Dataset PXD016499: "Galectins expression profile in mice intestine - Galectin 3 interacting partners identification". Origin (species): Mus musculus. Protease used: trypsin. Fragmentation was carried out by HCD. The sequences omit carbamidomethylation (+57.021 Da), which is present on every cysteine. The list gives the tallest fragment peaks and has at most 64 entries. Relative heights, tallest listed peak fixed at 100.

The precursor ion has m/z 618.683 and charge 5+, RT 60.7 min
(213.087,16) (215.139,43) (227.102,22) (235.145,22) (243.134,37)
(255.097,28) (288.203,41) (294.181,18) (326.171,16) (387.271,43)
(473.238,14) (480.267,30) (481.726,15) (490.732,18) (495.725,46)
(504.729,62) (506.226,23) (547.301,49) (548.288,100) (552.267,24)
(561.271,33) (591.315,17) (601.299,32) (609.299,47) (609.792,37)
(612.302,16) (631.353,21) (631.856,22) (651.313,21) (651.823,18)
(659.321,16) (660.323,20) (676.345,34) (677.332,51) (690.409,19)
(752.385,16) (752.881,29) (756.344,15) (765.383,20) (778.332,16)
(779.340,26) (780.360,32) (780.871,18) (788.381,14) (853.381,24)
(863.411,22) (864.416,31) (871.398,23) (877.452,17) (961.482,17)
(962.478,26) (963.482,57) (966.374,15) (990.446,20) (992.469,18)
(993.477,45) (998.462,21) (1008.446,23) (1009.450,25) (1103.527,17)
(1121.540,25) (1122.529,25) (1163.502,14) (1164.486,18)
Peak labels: y2 = 288.203, y3 = 387.271, y4 = 547.301, y5 = 676.345, b8 = 871.398, b9 = 1008.446, b9(2+) = 504.729, b10 = 1121.540, b10(2+) = 561.271, b11(2+) = 609.792, b12(2+) = 660.323, y5-NH3 = 659.321, b8-H2O = 853.381, b9-H2O = 990.446, b9-H2O(2+) = 495.725, b10-H2O = 1103.527, b10-H2O(2+) = 552.267, b12-H2O(2+) = 651.313, b9 iso1 = 1009.450
What it could be:
- EGGHIVYDHLPTPSSPHESEN[+0.9840]EECVRI [65%]
Observed mass: 3088.379 Da